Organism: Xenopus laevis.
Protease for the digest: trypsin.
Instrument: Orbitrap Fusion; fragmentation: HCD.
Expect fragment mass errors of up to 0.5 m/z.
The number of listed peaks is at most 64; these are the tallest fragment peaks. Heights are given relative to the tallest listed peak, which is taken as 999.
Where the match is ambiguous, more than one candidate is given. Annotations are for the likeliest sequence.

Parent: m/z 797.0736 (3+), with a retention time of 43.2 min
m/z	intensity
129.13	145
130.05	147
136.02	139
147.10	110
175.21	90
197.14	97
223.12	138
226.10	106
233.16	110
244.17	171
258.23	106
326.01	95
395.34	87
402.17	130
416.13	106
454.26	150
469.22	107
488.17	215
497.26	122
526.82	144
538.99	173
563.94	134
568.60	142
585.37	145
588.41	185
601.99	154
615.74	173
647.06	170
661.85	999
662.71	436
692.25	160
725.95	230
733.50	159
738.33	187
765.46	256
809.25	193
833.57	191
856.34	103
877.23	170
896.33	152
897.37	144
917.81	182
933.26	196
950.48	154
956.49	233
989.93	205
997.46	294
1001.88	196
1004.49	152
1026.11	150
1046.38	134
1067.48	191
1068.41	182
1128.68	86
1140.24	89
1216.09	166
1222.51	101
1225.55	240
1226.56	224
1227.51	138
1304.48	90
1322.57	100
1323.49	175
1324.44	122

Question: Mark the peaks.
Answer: {"y1 +R": 175.21, "y6": 738.33, "y7 +A": 809.25, "y8 +S": 896.33, "y9 +T": 997.46, "y11 +PM": 1225.55, "y12 +P": 1322.57, "y12++": 661.85, "b2 +KD": 244.17, "b9": 1067.48, "b2-H2O": 226.10, "b4-NH3": 454.26, "imm. Y": 136.02, "y11 13C": 1226.56}

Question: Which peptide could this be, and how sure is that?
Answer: KDVKQPEELPPMTSASEYAIR
Match confidence: very strong

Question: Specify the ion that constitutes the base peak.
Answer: The m/z 661.85 peak is y12++, meaning the last 12 residues (PPMTSASEYAIR), charge 2+.

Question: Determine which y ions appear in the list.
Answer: y1, y6, y7, y8, y9, y11 and y12.

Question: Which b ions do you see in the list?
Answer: b2 and b9.